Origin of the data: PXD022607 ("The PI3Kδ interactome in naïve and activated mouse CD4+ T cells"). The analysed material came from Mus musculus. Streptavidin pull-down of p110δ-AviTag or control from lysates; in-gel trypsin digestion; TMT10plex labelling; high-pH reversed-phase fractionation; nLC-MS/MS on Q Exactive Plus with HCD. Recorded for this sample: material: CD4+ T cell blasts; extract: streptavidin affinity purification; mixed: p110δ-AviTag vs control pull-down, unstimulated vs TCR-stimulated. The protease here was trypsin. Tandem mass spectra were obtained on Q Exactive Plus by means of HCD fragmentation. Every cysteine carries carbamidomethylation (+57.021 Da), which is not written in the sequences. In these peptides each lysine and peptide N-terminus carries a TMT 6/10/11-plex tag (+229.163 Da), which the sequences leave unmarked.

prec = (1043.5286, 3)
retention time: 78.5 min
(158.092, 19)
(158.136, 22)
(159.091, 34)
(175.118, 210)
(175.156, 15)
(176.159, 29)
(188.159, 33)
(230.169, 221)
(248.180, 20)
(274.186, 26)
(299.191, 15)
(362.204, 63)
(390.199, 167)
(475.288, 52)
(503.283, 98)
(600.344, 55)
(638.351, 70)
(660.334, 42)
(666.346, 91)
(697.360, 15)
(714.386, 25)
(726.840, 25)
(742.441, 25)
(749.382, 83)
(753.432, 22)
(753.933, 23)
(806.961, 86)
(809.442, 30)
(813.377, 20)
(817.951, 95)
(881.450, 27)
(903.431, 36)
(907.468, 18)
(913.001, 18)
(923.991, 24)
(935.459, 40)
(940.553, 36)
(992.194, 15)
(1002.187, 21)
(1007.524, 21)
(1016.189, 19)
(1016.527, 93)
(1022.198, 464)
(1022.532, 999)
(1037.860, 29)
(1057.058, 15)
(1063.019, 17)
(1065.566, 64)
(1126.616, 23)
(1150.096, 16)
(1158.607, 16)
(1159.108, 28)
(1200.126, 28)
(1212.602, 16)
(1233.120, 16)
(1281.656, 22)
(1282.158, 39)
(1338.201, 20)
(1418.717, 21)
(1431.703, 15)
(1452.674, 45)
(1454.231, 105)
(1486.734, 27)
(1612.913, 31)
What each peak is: y1-17 158.092, Imm-W 159.091, y1 175.118, cleaved tag 230.169, y2 274.186, a1 362.204, b1 390.199, a2 475.288, b2 503.283, y6 600.344, a3 638.351, b3 666.346, y7-17 697.360, y7 714.386, y12^2+ 742.441, b4-64 749.382, y13^2+ 806.961, b4 813.377, y15^2+ 923.991, b5-64 935.459, y9 940.553, precursor-64^3+ 1022.198, precursor-64^3+ isotope 1022.532, precursor-17^3+ 1037.860, y18-17^2+ 1057.058, y18^2+ 1065.566, y11 1126.616, y19-17^2+ 1150.096, y19^2+ 1158.607, y19^2+ isotope 1159.108, b10-64 1452.674, y13 1612.913
First choice: CLYM(+15.99)WPSVPDEKGELLNPAGTVR plus a sodium ion in place of a proton (+21.982 Da), site not determined
Probability: 90%
Precursor neutral mass: 3127.564 Da